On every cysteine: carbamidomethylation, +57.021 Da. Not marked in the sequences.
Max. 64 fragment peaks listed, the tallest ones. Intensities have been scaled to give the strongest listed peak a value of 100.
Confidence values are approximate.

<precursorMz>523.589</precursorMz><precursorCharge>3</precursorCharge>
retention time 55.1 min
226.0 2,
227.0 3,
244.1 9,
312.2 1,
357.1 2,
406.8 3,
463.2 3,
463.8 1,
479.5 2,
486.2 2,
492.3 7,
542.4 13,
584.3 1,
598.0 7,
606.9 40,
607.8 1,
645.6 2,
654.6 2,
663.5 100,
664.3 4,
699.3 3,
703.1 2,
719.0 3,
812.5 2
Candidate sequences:
- DQLESALIDHNGEK [near certain]
PTMs: none | Share of listed intensity explained: 88% | Bond coverage: 7 of 13 | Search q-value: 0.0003 | Organism: Mesomycoplasma hyopneumoniae | Precursor neutral mass: 1567.745 Da | Residues the ladder does not order: D1-Q2, S5-A6, H10-K14
Annotation: y12(2+) 663.5; y11(2+) 606.9; y10(2+) 542.4; b2 244.1; y11-H2O(2+) 598.0; y8(2+) 463.2; y7(2+) 406.8; b2-NH3 227.0; y6 699.3; b2-H2O 226.0; y7 812.5; b3 357.1; b4 486.2; y5 584.3

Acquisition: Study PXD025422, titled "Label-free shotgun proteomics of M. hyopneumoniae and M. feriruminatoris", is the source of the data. Species listed for the study: Mesomycoplasma hyopneumoniae 232 and Mycoplasma feriruminatoris. The sample: strain: 232; material: cells; medium: Hayflick medium without glucose with 0.5% sodium pyruvate; time: 48 h growth. The protease here was trypsin. Acquisition details: instrument LTQ Orbitrap Velos, fragmentation CID. Expect fragment mass errors of up to 0.5 m/z.